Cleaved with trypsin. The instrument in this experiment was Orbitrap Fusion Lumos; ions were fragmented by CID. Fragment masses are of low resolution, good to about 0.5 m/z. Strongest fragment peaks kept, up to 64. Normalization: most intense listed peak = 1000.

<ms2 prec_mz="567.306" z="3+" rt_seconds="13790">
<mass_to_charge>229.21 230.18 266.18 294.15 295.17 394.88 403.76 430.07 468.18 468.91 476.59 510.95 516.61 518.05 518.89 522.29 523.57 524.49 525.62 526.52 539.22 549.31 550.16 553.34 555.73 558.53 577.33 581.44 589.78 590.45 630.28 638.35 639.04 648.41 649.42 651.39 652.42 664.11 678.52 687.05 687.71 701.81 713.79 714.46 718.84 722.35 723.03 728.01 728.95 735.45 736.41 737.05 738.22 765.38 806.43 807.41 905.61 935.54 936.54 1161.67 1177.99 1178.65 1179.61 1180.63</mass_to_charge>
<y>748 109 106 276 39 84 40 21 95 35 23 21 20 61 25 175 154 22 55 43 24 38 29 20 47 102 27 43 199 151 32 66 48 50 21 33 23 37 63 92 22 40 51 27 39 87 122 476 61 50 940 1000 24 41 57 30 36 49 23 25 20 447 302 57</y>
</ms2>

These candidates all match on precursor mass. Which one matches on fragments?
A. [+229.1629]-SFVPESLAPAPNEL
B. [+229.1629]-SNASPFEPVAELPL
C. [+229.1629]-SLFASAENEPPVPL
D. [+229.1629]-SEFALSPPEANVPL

[+229.1629]-SLFASAENEPPVPL (C). Compare the matched b and y ions: 0 for A, 3 for B, 11 for C and 2 for D.

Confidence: almost certain
Labelled peaks:
- y2, 229.21
- b7++, 468.18
- y5, 522.29
- a3, 549.31
- b3, 577.33
- b9++, 589.78
- b10++, 638.35
- b4, 648.41
- b4 M+1, 649.42
- y6, 651.39
- b11++, 687.05
- b5, 735.45
- b12++, 736.41
- y7, 765.38
- b6, 806.43
- b6 M+1, 807.41
- b7, 935.54
- b7 M+1, 936.54
- b9, 1178.65
- b9 M+1, 1179.61